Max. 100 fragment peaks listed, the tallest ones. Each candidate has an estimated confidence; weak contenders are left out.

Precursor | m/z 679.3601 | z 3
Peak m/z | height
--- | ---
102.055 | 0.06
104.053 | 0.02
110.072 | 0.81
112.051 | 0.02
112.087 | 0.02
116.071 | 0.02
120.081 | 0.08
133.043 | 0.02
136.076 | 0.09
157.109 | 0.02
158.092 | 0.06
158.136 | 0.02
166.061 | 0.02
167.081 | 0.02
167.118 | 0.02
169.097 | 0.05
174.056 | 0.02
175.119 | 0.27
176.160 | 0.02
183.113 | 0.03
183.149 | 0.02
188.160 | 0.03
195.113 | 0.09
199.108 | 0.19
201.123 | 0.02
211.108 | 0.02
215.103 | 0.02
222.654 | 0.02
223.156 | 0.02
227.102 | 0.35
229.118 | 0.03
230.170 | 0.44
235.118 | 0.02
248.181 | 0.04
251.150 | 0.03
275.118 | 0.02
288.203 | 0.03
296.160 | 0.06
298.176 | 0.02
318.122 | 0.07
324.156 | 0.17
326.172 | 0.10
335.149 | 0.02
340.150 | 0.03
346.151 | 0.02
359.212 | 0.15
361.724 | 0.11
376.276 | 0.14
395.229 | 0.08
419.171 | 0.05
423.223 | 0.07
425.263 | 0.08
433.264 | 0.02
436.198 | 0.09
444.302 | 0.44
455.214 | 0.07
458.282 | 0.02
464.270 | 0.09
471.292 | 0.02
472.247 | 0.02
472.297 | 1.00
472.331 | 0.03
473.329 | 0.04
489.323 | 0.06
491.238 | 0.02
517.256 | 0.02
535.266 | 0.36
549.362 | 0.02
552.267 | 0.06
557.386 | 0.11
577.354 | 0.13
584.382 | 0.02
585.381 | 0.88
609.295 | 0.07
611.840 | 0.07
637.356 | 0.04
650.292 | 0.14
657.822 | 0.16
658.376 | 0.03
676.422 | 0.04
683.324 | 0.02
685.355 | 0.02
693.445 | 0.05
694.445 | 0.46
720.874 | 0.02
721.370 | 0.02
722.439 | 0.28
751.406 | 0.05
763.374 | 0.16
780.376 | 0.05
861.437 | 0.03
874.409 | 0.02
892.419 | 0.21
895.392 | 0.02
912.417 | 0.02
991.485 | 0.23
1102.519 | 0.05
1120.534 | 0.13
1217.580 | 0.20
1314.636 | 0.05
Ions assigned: -
Peptide candidates: none found
Measured neutral mass: 2035.058 Da

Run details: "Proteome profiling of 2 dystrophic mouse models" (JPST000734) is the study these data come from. The sample was obtained from Mus musculus. The peptides result from digestion with trypsin. Fragmentation by HCD; spectra measured on Q Exactive.